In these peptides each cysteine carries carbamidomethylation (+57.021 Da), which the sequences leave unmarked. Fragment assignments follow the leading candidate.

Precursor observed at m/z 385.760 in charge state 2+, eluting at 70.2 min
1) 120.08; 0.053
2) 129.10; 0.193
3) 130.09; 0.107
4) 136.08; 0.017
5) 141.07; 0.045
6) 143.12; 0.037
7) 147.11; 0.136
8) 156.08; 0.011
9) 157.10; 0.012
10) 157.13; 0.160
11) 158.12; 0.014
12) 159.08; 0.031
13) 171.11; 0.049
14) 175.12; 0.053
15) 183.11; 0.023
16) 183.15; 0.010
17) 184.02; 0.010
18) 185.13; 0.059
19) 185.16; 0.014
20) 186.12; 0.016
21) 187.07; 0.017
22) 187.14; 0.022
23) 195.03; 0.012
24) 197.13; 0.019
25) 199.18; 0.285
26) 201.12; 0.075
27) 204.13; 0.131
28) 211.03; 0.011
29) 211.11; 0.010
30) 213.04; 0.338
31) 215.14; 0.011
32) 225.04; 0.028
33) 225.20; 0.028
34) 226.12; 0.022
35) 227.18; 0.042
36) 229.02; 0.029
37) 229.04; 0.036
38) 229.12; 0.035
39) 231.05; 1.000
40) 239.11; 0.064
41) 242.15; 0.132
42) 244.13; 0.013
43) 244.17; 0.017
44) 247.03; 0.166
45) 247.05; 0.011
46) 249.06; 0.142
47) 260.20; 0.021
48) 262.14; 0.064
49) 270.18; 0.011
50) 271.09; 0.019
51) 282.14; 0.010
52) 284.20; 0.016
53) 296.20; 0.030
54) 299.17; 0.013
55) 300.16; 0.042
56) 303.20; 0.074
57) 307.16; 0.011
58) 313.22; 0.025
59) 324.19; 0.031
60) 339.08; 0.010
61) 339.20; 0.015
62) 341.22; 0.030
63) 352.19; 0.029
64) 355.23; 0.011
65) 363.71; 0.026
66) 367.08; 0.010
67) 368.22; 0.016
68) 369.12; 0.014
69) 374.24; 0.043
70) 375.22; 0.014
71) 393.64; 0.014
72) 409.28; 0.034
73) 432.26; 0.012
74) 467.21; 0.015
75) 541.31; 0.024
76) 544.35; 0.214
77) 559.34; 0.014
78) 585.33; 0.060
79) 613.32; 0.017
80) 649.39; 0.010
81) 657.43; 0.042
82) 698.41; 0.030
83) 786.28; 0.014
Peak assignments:
147.11 → y1
204.13 → y2
303.20 → y3
374.24 → y4
244.17 → y5²⁺
544.35 → y6
657.43 → y7
227.18 → b2
284.20 → b3
129.10 → y1-H2O
130.09 → y1-NH3
186.12 → y2-H2O
199.18 → a2
242.15 → GLA internal
341.22 → GLAV internal
355.23 → IGLA internal
Sequences that fit:
#1 LIGLAVGK (confidence 0.99)
Modifications: none | Calculated monoisotopic mass: 769.5062 Da | Species: Homo sapiens | Specificity: one end was not made by the enzyme | Stretches of unproven order: none

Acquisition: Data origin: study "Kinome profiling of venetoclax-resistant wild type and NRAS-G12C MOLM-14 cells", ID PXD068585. This sample is of Homo sapiens origin. Digestion was done with trypsin. Fragment spectra were generated by HCD and measured on Q Exactive HF.